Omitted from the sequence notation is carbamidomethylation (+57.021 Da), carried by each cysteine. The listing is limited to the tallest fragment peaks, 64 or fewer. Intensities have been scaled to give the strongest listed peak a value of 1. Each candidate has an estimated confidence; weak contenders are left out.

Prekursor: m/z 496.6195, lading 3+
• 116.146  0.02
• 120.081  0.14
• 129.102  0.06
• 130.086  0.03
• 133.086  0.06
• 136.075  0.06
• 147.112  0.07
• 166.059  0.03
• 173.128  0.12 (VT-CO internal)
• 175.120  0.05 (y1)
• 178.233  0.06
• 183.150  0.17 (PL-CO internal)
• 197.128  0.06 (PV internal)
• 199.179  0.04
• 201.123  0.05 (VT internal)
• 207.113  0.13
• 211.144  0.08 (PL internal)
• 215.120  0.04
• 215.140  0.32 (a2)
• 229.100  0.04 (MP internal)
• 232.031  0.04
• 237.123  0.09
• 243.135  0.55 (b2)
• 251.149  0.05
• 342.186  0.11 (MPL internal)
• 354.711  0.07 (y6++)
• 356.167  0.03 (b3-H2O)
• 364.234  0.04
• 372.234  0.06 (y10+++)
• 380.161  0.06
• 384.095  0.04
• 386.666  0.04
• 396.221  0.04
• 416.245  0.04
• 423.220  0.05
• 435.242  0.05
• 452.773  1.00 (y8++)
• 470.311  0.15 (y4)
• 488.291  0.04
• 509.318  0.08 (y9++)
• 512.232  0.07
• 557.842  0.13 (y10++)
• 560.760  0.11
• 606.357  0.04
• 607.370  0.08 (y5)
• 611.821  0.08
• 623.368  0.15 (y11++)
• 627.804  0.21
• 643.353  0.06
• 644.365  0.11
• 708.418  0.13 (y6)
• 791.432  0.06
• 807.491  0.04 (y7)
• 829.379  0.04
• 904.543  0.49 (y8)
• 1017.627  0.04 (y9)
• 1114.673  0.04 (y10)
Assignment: LEMPLPVTHPVVR
Est. probability: 99%
Mass error: +2.5 ppm
Cleavages seen: 9 of 12
Organism: Bos taurus

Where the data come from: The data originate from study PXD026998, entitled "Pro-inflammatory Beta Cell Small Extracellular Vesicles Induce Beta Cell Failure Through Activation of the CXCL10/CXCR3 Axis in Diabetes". Organism: Mus musculus. Sample details: strain: MIN6; material: small extracellular vesicles from beta cells. Proteins were proteolysed with trypsin. Fragmentation was carried out by HCD, with Orbitrap Fusion Lumos as the instrument.